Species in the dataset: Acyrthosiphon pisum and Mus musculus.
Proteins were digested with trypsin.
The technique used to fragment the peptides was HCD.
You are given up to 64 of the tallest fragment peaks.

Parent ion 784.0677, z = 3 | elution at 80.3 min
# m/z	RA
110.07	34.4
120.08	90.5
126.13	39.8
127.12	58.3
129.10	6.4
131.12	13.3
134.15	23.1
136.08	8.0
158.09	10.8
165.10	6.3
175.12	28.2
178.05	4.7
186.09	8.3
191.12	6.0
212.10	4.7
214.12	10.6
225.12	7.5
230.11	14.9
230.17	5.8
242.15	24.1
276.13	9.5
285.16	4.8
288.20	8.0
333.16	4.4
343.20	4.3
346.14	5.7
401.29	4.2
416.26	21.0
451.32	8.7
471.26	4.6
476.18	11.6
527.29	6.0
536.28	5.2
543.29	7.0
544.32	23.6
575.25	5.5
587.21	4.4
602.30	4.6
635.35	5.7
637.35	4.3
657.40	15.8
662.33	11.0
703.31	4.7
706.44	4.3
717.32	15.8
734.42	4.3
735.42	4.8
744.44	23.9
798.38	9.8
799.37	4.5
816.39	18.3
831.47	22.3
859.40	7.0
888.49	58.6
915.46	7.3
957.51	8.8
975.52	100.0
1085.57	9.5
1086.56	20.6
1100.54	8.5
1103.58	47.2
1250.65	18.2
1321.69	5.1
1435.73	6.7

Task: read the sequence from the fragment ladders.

The neutral mass is 2349.181 Da for the 3+ precursor at m/z 784.0677.

Start at 19.018 (water plus a proton) and follow the y series from the C-terminus:
y1 175.12: +156.10 = R
y2 288.20: +113.08 = L/I
y? 416.26: +128.06 = maybe Q, or A + G; order not shown
y? 544.32: +128.06 = Q
y? 657.40: +113.08 = L/I
y? 744.44: +87.04 = S
y? 831.47: +87.03 = S
y? 888.49: +57.02 = G
y? 975.52: +87.03 = S
y? 1103.58: +128.06 = Q
y? 1250.65: +147.07 = F
y? 1321.69: +71.04 = A
y? 1435.73: +114.04 = N
Beyond the last y ion, up to the whole peptide (MH+): 914.46 = a gap (residues unknown)

Starting from a proton (1.007), the b series reads from the N-terminus:
b2 242.15: +241.14 = maybe L/I + Q; order not shown
b3 343.20: +101.05 = T
b4 471.26: +128.06 = Q
b5 602.30: +131.04 = M
b6 717.32: +115.02 = D
b7 816.39: +99.07 = V
b8 915.46: +99.07 = V
b10 1100.54: +185.08 = maybe A + N, or G + Q; order not shown

Sequence with mass gaps: <gap 241.14>TQMDVVNAFQSGSSLQ<gap 128.06>LR. Leu and Ile weigh the same, so both are written L.

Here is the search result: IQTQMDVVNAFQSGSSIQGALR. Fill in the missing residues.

241.14 Da is IQ, whose residues add up to 241.143.
128.06 Da is GA, whose residues add up to 128.059.
Whole peptide: calculated 2349.175 Da, measured 2349.181.

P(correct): 99%
Peak annotations: 975.52 [y10]; 120.08 [Imm-F]; 888.49 [y9]; 1103.58 [y11]; 175.12 [y1]; 242.15 [b2]; 744.44 [y7]; 544.32 [y5]; 831.47 [y8]; 416.26 [y4]; 1086.56 [y11-NH3]; 816.39 [b7]; 1250.65 [y12]; 657.40 [y6]; 717.32 [b6]; 230.11 [internal QT]; 476.18 [internal TQMD]; 158.09 [y1-NH3]; 214.12 [internal VN]; 798.38 [b7-H2O]; 276.13 [internal FQ]; 1085.57 [y11-H2O]; 957.51 [y10-H2O]; 1100.54 [b10]; 186.09 [internal NA]; 288.20 [y2]; 225.12 [b2-NH3]; 915.46 [b8]; 543.29 [y11-H2O²⁺]; 1435.73 [y14]; 527.29 [y5-NH3]; 346.14 [internal MDV]; 1321.69 [y13]; 285.16 [internal VNA]; 212.10 [internal QT-H2O]; 602.30 [b5]; 471.26 [b4]; 799.37 [b7-NH3]; 333.16 [internal NAF]; 343.20 [b3]